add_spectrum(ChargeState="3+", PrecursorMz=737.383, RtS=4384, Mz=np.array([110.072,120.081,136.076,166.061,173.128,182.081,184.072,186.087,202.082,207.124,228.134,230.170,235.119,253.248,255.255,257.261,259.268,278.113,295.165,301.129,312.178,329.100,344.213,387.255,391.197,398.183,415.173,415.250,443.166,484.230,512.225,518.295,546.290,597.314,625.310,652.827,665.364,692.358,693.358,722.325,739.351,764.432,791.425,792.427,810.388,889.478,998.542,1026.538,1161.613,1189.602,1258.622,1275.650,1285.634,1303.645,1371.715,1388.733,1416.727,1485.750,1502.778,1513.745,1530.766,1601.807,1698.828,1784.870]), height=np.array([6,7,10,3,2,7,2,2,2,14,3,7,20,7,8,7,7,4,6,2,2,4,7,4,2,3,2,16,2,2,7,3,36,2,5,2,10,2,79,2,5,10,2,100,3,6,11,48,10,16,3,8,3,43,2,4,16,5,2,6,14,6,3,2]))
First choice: [+229.1629]-NAMFVPHYNLNANSIIY
Confidence: very strong, 99%
Intensity explained: 90%; Backbone bonds with an ion: 14 of 16; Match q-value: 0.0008; Neutral mass: 2209.127 Da; Residues the ladder does not order: N13-I15
Labelled peaks:
immonium H: 110.072
immonium F: 120.081
immonium Y: 136.076
y1: 182.081
int(NS-H2O): 184.072
int(NA): 186.087
int(NS): 202.082
int(PH-CO): 207.124
int(NL): 228.134
whole tag: 230.170
int(PH): 235.119
int(YN): 278.113
y2: 295.165
int(HY): 301.129
b1: 344.213
a2: 387.255
int(YNL): 391.197
int(PHY): 398.183
int(HYN): 415.173
b2: 415.250
int(PHYN): 512.225
a3: 518.295
b3: 546.290
int(PHYNL): 625.310
a4: 665.364
b4: 693.358
int(PHYNLN): 739.351
a5: 764.432
b5: 792.427
b6: 889.478
a7: 998.542
b7: 1026.538
a8: 1161.613
b8: 1189.602
a9: 1275.650
b9-H2O: 1285.634
b9: 1303.645
a10: 1388.733
b10: 1416.727
a11: 1502.778
b11-NH3: 1513.745
b11: 1530.766
b12: 1601.807
b13-NH3: 1698.828
b14-H2O: 1784.870

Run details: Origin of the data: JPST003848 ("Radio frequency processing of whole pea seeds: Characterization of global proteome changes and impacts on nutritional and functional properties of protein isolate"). Taxon: Lathyrus oleraceus subsp. oleraceus. Experimental condition: material: seed protein isolate. Digested with trypsin. Note that the instrument was Q Exactive.